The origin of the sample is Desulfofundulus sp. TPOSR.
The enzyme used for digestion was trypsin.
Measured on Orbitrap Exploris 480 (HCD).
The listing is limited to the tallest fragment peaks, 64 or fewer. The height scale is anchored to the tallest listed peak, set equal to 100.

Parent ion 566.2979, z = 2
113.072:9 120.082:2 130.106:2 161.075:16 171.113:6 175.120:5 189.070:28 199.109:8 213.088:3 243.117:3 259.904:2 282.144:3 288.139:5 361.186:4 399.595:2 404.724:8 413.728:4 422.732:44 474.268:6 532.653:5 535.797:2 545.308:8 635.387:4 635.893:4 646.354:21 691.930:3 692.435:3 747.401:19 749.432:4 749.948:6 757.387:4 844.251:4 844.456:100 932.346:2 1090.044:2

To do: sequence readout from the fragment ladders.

Taking the precursor at m/z 566.2979 with its charge of 2+, we get a neutral mass of 1130.581 Da.

Here is the y series, read from the C-terminus and starting from water plus a proton (19.018):
y1 175.120: +156.102 = R
y ion 361.186: +186.066 = perhaps W, or A + D, or E + G (order unknown)
y ion 474.268: +113.082 = L/I
y ion 545.308: +71.040 = A
y ion 646.354: +101.046 = T
y ion 747.401: +101.047 = T
y ion 844.456: +97.055 = P
Spacing between the final y ion and MH+: 287.13 = perhaps M + R, or T + W (order unknown)

The b ions, taken from the N-terminus, build up from a proton (1.007):
b2 189.070: +188.063 = perhaps G + M, or S + T (order unknown)
b3 288.139: +99.069 = V

What the steps support is [188.063]VPTTAL[186.066]R; they leave the rest open. Mass does not tell L from I, so L stands for either.

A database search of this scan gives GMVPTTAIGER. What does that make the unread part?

188.063 Da is GM, whose residues add up to 188.062.
186.066 Da is GE, whose residues add up to 186.064.
Calculated mass 1130.575 Da; observed 1130.581 Da.

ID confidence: 0.99
Fragment ions:
mz,ion
844.456,y8
422.732,y8^2
189.070,b2
646.354,y6
747.401,y7
161.075,a2
199.109,int(PT)
545.308,y5
474.268,y4
171.113,int(IG)
175.120,y1
288.139,b3
413.728,y8-18^2
361.186,y3